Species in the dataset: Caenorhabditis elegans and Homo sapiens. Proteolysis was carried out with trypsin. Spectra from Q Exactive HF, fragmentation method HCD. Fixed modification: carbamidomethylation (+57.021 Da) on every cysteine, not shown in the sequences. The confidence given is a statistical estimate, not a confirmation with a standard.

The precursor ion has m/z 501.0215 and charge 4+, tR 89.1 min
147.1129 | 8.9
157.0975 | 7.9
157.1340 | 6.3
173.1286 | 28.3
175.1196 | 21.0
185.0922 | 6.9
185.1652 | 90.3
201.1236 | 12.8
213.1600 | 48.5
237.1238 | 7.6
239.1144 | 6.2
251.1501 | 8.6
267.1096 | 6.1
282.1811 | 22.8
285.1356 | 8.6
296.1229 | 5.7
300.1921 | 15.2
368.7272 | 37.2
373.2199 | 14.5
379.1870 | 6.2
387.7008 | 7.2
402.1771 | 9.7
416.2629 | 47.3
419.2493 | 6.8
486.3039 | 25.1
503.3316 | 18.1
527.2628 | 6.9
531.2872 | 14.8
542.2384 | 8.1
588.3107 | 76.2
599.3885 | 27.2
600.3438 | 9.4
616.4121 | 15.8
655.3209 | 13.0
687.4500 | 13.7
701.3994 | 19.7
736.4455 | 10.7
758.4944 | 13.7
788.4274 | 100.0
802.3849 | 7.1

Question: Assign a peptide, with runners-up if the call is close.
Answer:
1. IFHEQFPSEQAALTVRK	very strong, 99%

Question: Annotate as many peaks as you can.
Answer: 147.1129 y1 | 300.1921 y5-17^2 | 486.3039 y4-17 | 503.3316 y4 | 527.2628 b4 | 542.2384 int(FHEQ) | 599.3885 y5-17 | 600.3438 y11^2 | 616.4121 y5 | 655.3209 b5 | 687.4500 y6 | 758.4944 y7 | 802.3849 b6
Probable second peptide in the scan: VLSIGDGIAR, charge 2, m/z 500.79; its peaks: 175.1196 y1 | 213.1600 b2 | 416.2629 y4 | 531.2872 y5 | 588.3107 y6 | 701.3994 y7 | 788.4274 y8